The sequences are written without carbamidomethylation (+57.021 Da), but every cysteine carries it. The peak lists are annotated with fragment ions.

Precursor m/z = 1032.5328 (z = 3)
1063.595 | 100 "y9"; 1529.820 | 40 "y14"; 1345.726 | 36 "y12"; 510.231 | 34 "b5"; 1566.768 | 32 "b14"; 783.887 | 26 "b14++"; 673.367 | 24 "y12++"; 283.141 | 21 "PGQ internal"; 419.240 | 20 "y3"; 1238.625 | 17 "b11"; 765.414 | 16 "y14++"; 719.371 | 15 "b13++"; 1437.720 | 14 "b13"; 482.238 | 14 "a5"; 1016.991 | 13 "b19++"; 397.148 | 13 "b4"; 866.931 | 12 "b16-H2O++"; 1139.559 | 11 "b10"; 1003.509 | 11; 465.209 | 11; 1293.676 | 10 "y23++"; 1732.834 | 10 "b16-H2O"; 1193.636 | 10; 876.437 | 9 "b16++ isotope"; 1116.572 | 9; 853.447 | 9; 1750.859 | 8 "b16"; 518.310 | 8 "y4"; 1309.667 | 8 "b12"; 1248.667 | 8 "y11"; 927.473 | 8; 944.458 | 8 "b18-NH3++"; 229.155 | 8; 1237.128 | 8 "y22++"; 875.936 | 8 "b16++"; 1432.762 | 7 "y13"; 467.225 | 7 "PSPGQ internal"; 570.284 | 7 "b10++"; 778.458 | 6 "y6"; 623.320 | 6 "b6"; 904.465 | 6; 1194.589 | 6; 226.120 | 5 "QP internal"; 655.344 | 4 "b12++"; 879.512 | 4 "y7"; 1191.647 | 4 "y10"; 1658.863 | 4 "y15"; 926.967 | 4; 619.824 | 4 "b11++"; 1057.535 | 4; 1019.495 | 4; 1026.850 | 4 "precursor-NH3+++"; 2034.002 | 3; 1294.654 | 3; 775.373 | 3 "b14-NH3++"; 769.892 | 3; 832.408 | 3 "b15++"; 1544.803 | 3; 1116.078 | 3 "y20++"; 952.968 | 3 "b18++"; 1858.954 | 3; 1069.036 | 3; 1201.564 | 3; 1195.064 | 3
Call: [Gln->pyro-Glu]-QGNNIILEHHVAQEPSPGQPSTFIVPFR
Confidence in the match: 99%
Mods: cyclisation to pyroglutamate on the N-terminus
Chemical formula: C140H211N39O41
Precursor mass error: +4.6 ppm
Matched intensity: 84%
Source protein: Basement membrane-specific heparan sulfate proteoglycan core protein (HSPG2, P98160)
Precursor neutral mass: 3094.577 Da

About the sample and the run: Organism of origin: Homo sapiens. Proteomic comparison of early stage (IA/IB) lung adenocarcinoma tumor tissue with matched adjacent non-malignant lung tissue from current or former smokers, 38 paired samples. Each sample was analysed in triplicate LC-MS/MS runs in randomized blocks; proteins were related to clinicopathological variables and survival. The sample: material: lung tissue; clinical group: adjacent non-malignant lung tissue; method: nanoLC-MS/MS, Q Exactive Plus, data-dependent, label-free. Fragment ions were generated by HCD.